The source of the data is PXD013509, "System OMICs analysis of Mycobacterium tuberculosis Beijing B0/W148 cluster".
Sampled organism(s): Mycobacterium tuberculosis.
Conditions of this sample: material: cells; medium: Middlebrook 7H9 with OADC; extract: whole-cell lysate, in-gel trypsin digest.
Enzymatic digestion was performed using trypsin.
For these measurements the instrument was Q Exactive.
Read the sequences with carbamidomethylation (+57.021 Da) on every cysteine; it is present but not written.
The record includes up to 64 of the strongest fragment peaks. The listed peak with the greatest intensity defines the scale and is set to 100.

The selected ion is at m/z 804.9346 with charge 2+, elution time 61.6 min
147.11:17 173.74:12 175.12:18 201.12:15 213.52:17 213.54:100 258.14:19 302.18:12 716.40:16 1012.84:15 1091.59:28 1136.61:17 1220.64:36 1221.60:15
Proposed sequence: RPYTVVLFDEIEK - 0.90
Modifications: none
Formula: C75H117N17O22
Precursor mass error: -0.8 ppm
Intensity explained: 34%
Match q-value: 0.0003
Ions assigned:
1220.64	b10
1091.59	b9
258.14	y2-H2O
147.11	y1
716.40	b6